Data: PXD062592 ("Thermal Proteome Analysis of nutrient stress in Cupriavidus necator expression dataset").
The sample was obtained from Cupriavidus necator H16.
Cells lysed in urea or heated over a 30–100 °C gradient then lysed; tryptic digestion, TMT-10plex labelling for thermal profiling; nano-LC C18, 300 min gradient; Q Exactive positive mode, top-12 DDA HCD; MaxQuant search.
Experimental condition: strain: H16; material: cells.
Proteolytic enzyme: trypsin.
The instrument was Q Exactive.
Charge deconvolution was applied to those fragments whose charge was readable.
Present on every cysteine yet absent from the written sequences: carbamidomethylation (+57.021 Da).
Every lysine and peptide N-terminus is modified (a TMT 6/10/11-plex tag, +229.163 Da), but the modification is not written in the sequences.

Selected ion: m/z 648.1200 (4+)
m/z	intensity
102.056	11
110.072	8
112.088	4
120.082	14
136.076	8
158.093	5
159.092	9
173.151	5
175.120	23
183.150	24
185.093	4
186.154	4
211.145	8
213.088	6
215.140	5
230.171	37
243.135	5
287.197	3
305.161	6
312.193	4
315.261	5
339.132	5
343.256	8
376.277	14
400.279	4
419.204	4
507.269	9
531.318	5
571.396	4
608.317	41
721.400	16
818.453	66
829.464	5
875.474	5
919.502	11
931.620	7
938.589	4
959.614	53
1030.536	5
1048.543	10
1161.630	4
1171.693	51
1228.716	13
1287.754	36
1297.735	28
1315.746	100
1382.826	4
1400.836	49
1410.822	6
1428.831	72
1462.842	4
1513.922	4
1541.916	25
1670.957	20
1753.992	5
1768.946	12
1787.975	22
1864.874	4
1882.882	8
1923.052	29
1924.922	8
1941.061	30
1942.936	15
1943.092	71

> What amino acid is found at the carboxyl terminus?
Residue: arginine (R).

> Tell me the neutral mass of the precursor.
Evaluating 4 × (m/z − 1.00728) gives 2588.451 Da.

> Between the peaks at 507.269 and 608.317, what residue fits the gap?
Peak-to-peak difference 101.048; matches threonine (T), residue mass 101.048.

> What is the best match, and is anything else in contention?
1. GLMAKPDGSIIETPITANFR [99%]

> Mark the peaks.
175.120 -> y1; 507.269 -> y4; 608.317 -> y5; 721.400 -> y6; 818.453 -> y7; 919.502 -> y8; 1048.543 -> y9; 1161.630 -> y10; 400.279 -> b2; 531.318 -> b3; 959.614 -> b5; 1171.693 -> b7; 1228.716 -> b8; 1315.746 -> b9; 1428.831 -> b10; 1541.916 -> b11; 1670.957 -> b12; 158.093 -> y1-17; 305.161 -> y2-17; 419.204 -> y3-17; 1030.536 -> y9-18; 1297.735 -> b9-18; 1410.822 -> b10-18; 1753.992 -> b13-18; 931.620 -> a5; 1287.754 -> a9; 1400.836 -> a10; 1513.922 -> a11; 183.150 -> int(PI-28); 185.093 -> int(PD-28); 211.145 -> int(PI); 213.088 -> int(PD); 215.140 -> int(IT); 243.135 -> int(IE); 312.193 -> int(TPI); 102.056 -> imm E; 112.088 -> imm R-17; 120.082 -> imm F; 230.171 -> whole tag

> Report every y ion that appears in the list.
y1, y4, y5, y6, y7, y8, y9 and y10.